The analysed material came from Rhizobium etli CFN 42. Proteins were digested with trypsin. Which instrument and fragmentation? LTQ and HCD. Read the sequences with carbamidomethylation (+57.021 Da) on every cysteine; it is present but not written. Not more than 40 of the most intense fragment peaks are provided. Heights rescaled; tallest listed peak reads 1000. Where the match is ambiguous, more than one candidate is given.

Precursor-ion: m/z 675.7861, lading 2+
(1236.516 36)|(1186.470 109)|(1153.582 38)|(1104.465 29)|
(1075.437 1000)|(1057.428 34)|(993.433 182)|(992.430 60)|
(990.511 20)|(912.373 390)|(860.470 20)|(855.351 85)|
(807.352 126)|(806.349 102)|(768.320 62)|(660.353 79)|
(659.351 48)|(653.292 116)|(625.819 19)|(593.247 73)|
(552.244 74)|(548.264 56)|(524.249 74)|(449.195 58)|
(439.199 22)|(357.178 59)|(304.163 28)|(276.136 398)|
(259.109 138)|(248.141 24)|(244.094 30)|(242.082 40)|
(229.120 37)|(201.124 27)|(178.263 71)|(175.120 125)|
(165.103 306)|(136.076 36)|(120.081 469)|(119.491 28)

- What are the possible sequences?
    FQYGSDESFDR (0.99)

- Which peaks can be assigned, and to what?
  120.081 (imm(F)); 136.076 (imm(Y)); 175.120 (y1); 248.141 (a2); 259.109 (b2-NH3); 276.136 (b2); 439.199 (b3); 524.249 (y4); 593.247 (y10-H2O++); 653.292 (y5); 768.320 (y6); 855.351 (y7); 912.373 (y8); 1057.428 (y9-H2O); 1075.437 (y9); 1186.470 (y10-NH3)

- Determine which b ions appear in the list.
  b2 and b3.

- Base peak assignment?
  That peak, m/z 1075.437, is y9: the last 9 residues (YGSDESFDR), charge 1+.